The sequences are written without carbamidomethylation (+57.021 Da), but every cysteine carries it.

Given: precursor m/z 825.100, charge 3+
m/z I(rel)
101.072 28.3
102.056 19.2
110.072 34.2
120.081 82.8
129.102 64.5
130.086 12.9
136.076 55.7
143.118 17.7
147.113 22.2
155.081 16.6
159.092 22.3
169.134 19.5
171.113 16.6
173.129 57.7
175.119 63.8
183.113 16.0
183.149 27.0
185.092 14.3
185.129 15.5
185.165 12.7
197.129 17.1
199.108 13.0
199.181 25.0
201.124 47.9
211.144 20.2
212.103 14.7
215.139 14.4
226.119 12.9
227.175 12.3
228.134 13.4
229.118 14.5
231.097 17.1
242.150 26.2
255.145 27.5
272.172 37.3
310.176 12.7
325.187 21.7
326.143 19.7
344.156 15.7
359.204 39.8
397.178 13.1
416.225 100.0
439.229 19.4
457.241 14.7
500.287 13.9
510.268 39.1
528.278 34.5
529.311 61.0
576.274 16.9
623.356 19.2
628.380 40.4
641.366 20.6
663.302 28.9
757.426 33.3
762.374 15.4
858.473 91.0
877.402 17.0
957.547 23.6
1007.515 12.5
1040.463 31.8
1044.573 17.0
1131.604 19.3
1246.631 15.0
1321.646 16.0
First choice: GGGTALAIVTSGELDSSVTEVLGSPR
P(correct): 0.99
PTMs: none
Calculated monoisotopic mass: 2472.2708 Da
Intensity explained: 57%
Bond coverage: 16 of 25
Protein's organism: Homo sapiens
Stretches of unproven order: G1-A5, V9-L14
What each peak is:
y4: 416.23
y8: 858.47
y1: 175.12
y5: 529.31
internal VT-CO: 173.13
internal VT: 201.12
y6: 628.38
y3: 359.20
b7-H2O: 510.27
y2: 272.17
b7: 528.28
y7: 757.43
y2-NH3: 255.15
y9: 957.55
b8: 641.37
b5-H2O: 326.14
b6-H2O: 439.23
y11: 1131.60
immonium E: 102.06
b8-H2O: 623.36
internal LG-CO: 143.12
internal TE: 231.10
y10: 1044.57
internal LG: 171.11
internal VT-H2O: 183.11
b5: 344.16
internal AL: 185.13
y12: 1246.63
b6: 457.24
internal LD: 229.12
internal SP: 185.09
a7: 500.29

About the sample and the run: The sample was obtained from Homo sapiens. The digestion used trypsin. The data were collected using HCD fragmentation.